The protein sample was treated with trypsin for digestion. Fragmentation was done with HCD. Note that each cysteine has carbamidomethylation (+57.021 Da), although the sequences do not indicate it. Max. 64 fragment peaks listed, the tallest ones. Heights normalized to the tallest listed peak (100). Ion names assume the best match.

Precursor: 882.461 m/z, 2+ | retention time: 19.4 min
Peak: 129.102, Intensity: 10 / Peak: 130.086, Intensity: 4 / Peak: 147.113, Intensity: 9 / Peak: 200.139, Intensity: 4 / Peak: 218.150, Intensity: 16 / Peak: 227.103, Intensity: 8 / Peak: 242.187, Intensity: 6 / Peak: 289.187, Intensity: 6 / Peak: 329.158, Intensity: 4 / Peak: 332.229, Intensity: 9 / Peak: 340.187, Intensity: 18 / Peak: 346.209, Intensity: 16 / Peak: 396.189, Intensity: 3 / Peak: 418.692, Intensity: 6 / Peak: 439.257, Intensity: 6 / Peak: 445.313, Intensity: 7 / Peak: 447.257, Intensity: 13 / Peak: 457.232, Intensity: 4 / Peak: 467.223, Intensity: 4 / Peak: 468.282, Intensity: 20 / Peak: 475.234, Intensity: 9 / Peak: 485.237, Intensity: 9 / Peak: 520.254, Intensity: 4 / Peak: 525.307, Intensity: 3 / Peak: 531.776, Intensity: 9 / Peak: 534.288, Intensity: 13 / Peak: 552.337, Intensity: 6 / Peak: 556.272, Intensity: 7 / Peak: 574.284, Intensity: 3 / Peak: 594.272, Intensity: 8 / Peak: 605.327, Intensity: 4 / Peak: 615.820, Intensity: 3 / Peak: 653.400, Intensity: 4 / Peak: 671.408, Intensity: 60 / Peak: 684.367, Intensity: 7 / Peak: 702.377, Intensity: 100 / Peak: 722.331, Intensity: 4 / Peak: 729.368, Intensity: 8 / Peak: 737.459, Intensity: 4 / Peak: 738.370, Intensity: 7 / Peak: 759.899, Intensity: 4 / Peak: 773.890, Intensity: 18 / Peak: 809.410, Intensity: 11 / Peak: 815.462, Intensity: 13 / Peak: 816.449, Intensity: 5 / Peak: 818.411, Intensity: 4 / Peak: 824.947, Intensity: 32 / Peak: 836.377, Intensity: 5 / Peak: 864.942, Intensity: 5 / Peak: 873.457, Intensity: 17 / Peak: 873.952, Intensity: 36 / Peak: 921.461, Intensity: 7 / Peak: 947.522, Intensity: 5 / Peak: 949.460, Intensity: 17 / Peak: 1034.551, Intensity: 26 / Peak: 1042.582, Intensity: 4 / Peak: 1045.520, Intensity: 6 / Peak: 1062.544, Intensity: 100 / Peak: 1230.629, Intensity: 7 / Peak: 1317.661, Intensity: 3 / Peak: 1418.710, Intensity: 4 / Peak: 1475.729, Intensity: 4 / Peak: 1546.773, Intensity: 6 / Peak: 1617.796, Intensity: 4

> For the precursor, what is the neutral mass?
1762.907 Da, calculated as (m/z − 1.00728) × 2.

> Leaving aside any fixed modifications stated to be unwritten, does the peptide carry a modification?
No modification to report.

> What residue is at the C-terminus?
Lysine, K.

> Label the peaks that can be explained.
y1 = 147.113, y2 = 218.150, y3 = 289.187, y4 = 346.209, y5 = 447.257, y6 = 534.288, y7 = 605.327, y8 = 702.377, y9 = 815.462, y11 = 1042.582, y17 2+ = 824.947, b3 = 329.158, b6 = 594.272, b7 = 722.331, b8 = 836.377, b9 = 949.460, b9 2+ = 475.234, b10 = 1062.544, b10 2+ = 531.776, b12 = 1230.629, b12 2+ = 615.820, b13 = 1317.661, b14 = 1418.710, b15 = 1475.729, b15 2+ = 738.370, b16 = 1546.773, b16 2+ = 773.890, b17 = 1617.796, b17 2+ = 809.410, y1-H2O = 129.102, y1-NH3 = 130.086, y2-H2O = 200.139, y8-H2O = 684.367, b10-NH3 = 1045.520, b15-H2O 2+ = 729.368, a9 = 921.461, a10 = 1034.551, p-H2O 2+ = 873.457, p-NH3 2+ = 873.952, internal PASTGA = 485.237

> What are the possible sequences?
DGRGAHQNIIPASTGAAK
Chance of being right: 0.99
Other candidates: n/a

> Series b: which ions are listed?
b3, b6, b7, b8, b9, b10, b12, b13, b14, b15, b16 and b17.

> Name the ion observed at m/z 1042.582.
m/z 1042.582 is y11: the last 11 residues (NIIPASTGAAK), charge 1+.

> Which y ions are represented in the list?
y1, y2, y3, y4, y5, y6, y7, y8, y9, y11 and y17.